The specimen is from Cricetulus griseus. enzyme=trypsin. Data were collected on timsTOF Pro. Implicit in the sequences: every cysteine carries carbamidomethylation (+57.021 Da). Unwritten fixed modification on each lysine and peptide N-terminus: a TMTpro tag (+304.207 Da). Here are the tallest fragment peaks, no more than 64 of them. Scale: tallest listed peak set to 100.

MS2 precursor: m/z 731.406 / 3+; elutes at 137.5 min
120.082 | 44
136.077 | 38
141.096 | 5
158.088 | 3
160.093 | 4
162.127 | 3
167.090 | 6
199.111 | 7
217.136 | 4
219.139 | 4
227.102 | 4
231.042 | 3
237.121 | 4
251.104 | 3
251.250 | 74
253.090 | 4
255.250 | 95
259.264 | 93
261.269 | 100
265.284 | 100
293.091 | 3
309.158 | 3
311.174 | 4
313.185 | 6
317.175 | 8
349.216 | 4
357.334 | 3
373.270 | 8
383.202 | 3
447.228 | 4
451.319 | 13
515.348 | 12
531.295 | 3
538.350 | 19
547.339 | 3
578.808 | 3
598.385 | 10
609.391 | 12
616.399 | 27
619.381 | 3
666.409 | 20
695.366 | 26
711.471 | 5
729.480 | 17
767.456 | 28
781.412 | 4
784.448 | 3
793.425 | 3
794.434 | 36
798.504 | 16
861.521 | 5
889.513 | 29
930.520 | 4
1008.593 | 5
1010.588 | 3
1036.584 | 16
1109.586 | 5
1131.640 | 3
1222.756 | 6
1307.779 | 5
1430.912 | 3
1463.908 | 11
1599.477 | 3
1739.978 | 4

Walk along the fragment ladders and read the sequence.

Neutral mass 2191.196 Da (precursor m/z 731.406, 3+).

Starting from water plus a proton (19.018), the y series reads from the C-terminus:
y1 451.319: +432.301 = K(+304.21)
y2 538.350: +87.031 = S
y3 609.391: +71.041 = A
y4 666.409: +57.018 = G
y5 767.456: +101.047 = T
y6 930.520: +163.064 = Y
Delta mass, final y ion to intact peptide (MH+): 1261.68 = a gap that this step does not resolve

b series, read from the N-terminus, starting from a proton (1.007):
b2 515.348: +514.341 = a gap that fits L/I + P, after taking off the terminal +304.21 (order open)
b3 616.399: +101.051 = T
b4 729.480: +113.081 = L/I
b5 889.513: +160.033 = C(+57.02)
b6 1036.584: +147.071 = F

The complement of y 930.520 lies 226.11 from b 1036.584: a gap that fits E + P (order open)

So far the sequence reads <gap 514.341>TLCF<gap 226.11>YTGASK, with masses in place of the unread parts. I and L are not distinguished.

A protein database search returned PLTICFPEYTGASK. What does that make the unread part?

514.341 Da is [TMTpro]-PL, whose residues add up to 514.344.
226.11 Da is PE, whose residues add up to 226.095.
Peptide mass: 2191.184 Da (calculated).

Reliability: confident
Interpreted peaks:
120.082	imm(F)
136.077	imm(Y)
451.319	y1
515.348	b2
538.350	y2
578.808	y8²⁺
598.385	b3-H2O
609.391	y3
616.399	b3
666.409	y4
711.471	b4-H2O
729.480	b4
767.456	y5
861.521	a5
889.513	b5
930.520	y6
1036.584	b6